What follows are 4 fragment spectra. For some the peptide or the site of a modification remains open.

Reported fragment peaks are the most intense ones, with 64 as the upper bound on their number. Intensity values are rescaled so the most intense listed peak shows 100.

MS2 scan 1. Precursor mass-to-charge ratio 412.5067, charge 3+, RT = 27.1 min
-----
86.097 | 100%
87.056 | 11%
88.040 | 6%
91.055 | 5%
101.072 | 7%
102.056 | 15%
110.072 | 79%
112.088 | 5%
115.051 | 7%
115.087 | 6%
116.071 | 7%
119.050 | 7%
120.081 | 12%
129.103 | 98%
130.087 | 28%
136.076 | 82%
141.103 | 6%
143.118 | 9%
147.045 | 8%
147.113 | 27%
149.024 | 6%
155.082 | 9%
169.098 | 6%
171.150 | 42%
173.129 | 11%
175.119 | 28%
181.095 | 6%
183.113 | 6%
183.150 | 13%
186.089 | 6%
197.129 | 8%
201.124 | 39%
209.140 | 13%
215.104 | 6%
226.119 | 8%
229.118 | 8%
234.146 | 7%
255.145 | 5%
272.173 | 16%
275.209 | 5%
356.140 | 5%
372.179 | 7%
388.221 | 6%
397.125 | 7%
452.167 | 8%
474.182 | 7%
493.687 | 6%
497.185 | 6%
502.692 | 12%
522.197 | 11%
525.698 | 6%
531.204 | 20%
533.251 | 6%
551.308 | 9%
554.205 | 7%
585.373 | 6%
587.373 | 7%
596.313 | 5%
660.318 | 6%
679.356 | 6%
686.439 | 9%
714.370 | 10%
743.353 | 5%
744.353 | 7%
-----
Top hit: none found

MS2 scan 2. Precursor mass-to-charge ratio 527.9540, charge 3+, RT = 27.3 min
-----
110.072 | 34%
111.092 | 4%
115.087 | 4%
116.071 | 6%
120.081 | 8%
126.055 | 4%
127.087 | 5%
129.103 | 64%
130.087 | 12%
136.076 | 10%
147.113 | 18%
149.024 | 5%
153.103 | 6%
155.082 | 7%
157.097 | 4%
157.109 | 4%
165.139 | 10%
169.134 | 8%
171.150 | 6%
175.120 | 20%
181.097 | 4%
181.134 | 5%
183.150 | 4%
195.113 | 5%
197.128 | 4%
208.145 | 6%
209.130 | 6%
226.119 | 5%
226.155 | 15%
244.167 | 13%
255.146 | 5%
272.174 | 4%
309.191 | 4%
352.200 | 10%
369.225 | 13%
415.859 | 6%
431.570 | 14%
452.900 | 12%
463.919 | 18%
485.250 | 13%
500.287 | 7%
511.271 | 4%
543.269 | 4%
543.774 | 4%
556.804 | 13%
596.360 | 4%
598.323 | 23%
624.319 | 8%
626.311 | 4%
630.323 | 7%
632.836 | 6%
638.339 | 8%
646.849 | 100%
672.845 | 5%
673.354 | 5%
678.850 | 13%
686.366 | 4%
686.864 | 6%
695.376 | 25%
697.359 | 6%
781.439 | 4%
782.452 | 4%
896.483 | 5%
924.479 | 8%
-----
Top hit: KPPM[Oxidation]NSMR[Dimethyl]GGLPPR
Match confidence: 75%
Not ruled out: KPPMNSM[Oxidation]R[Dimethyl]GGLPPR (10%)
The doubt is over which residue is modified.
Matched peaks, taking the likeliest candidate:
646.849,y12-CH4SO++
598.323,y11-CH4SO++
175.120,y1+
226.155,b2+
678.850,y12++
556.804,y10++
485.250,y13+++
369.225,y3+
452.900,y12+++
352.200,y3-NH3+
630.323,y11++
153.103,b3-H2O++
209.130,b2-NH3+
208.145,b2-H2O+
255.146,y2-NH3+
272.174,y2+
157.109,y1-H2O+
596.360,y6+

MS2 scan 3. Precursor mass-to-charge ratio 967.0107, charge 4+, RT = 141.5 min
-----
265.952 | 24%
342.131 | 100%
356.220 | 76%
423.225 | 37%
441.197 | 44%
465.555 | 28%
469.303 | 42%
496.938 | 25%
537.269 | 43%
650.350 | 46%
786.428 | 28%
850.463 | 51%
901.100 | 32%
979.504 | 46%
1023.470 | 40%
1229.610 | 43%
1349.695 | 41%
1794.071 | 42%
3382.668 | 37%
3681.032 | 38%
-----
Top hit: ILELPFASGTMSMLVLLPDEVSGLEQLESIINFEK as its M+2 isotope
Match confidence: 60%
Not ruled out: -
Matched peaks:
342.131,internal PDE
356.220,b3+
850.463,y7+
650.350,y5+
979.504,y8+
441.197,internal PDEV
537.269,y4+
1229.610,b12-H2O+
469.303,b4+
1349.695,y11+
423.225,y3+

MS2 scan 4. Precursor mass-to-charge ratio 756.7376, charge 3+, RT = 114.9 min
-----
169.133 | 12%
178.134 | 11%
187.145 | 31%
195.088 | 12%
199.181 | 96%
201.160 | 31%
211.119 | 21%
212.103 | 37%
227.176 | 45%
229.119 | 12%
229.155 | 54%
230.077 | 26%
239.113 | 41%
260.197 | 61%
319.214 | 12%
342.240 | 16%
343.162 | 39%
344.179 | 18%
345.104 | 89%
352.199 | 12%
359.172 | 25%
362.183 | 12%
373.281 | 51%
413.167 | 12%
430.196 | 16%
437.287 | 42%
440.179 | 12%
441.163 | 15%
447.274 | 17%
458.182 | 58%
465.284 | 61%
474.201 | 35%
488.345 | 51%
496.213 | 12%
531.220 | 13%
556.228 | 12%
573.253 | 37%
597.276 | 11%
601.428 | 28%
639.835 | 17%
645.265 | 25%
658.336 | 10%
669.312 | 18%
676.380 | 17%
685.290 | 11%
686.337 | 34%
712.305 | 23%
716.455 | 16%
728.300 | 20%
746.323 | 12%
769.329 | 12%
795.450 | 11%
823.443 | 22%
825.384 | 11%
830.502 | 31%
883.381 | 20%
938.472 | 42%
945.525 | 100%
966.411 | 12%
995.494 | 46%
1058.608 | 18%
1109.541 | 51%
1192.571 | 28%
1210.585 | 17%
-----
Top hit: unidentified

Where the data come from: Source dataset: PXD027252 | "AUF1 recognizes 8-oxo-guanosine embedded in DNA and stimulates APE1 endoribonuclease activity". The sample is from Homo sapiens. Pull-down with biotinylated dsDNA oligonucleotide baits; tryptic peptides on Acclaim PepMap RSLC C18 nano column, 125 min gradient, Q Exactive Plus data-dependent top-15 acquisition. Digestion: trypsin. Fragmentation method: HCD.